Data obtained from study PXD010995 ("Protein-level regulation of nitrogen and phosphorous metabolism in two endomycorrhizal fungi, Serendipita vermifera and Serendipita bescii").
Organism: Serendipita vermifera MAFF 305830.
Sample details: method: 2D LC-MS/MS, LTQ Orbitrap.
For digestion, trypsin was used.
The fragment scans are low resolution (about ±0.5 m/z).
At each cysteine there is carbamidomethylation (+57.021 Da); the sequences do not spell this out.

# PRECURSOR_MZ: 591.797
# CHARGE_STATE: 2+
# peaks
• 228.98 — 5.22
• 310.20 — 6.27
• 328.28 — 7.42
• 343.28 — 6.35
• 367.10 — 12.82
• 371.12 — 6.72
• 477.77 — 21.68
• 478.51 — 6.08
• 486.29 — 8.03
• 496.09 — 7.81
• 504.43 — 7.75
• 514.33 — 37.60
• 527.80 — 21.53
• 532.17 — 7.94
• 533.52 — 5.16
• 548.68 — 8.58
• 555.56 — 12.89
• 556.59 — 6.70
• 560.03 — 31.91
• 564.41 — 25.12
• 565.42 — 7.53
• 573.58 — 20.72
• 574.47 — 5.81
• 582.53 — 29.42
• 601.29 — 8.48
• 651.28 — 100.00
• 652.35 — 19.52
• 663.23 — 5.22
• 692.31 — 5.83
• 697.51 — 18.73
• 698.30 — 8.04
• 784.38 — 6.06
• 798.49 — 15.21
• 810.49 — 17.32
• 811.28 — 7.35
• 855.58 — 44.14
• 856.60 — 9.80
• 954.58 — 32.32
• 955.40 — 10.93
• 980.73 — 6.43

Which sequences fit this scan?
- EVVGFSPYER, very high

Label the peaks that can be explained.
y4 (564.41), y5 (651.28), y6 (798.49), y7 (855.58), y8 (954.58), y8^2 (477.77), b3 (328.28), b5 (532.17), b3-H2O (310.20), b4-H2O (367.10), b5-H2O (514.33), b6-H2O (601.29), a5 (504.43), y4 M+1 (565.42), y5 M+1 (652.35), y7 M+1 (856.60), y8 M+1 (955.40)

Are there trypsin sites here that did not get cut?
Missed cleavages: none.

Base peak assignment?
Peak m/z 651.28 -> y5: the last 5 residues (SPYER), charge 1+.

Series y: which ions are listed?
y4, y5, y6, y7 and y8.

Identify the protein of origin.
60S ribosomal protein L36 (M408DRAFT_27678, A0A0C2WBD4), residues 48 to 57.